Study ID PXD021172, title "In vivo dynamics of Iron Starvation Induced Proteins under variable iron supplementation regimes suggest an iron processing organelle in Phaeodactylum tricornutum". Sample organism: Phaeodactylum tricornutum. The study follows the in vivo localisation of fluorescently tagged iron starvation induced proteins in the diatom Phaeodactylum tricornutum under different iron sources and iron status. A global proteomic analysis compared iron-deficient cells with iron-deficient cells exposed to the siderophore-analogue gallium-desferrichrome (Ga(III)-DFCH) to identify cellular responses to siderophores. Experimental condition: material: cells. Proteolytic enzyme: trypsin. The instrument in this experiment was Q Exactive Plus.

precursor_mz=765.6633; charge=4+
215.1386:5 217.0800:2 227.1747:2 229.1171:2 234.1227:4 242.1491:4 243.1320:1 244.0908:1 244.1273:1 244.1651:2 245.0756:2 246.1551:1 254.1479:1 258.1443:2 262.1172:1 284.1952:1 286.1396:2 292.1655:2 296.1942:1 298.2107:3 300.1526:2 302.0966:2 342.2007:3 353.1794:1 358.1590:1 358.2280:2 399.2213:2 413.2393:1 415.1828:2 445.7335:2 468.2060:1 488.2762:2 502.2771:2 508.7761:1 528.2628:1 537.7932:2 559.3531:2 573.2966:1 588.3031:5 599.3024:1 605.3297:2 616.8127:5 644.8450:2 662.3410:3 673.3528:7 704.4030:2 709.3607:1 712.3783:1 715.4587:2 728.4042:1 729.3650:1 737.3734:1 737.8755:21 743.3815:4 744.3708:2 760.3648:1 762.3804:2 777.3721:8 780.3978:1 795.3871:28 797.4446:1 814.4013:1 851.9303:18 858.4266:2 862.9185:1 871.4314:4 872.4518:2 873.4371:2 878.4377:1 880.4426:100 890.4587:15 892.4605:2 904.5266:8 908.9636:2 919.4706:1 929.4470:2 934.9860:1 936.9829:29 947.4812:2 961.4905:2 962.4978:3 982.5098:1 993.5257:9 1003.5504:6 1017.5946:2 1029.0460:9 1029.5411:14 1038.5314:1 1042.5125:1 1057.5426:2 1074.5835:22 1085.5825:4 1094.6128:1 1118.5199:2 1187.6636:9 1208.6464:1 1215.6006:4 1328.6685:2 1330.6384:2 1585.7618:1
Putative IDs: {"YKELQDIIAILGIDELSEED(cam)RLTVAR": "35%", "YKELQDIIAILGIDELSEE(cam)DRLTVAR": "35%"}
Observed mass: 3058.624 Da
Peak identities (best match): 246.1551 [y(2)] | 559.3531 [y(5)] | 715.4587 [y(6)] | 358.2280 [y(6)^2] | 508.7761 [y(8)^2] | 573.2966 [y(9)^2] | 616.8127 [y(10)^2] | 673.3528 [y(11)^2] | 737.8755 [y(12)^2] | 795.3871 [y(13)^2] | 851.9303 [y(14)^2] | 880.4426 [y(15)^2] | 936.9829 [y(16)^2] | 993.5257 [y(17)^2] | 1029.0460 [y(18)^2] | 1085.5825 [y(19)^2] | 292.1655 [b(2)] | 662.3410 [b(5)] | 777.3721 [b(6)] | 890.4587 [b(7)] | 445.7335 [b(7)^2] | 1003.5504 [b(8)] | 502.2771 [b(8)^2] | 1074.5835 [b(9)] | 537.7932 [b(9)^2] | 1187.6636 [b(10)] | 962.4978 [b(25)^3] | 1215.6006 [y(10)-17] | 1328.6685 [y(11)-17] | 729.3650 [y(12)-17^2] | 871.4314 [y(15)-18^2] | 872.4518 [b(7)-18] | 873.4371 [b(7)-17] | 1057.5426 [b(9)-17] | 215.1386 [LT internal] | 217.0800 [SE internal] | 227.1747 [II internal] | 229.1171 [DI internal] | 242.1491 [LQ internal] | 243.1320 [EL internal] | 244.0908 [QD internal] | 245.0756 [DE internal] | 258.1443 [KE internal] | 284.1952 [ILG internal] | 286.1396 [GID internal] | 298.2107 [IIA internal] | 302.0966 [ED(cam) internal] | 342.2007 [DII internal] | 358.1590 [IDE internal] | 399.2213 [LGID internal] | 413.2393 [DIIA internal] | 415.1828 [GIDE internal] | 1029.5411 [y(18)^2 iso1]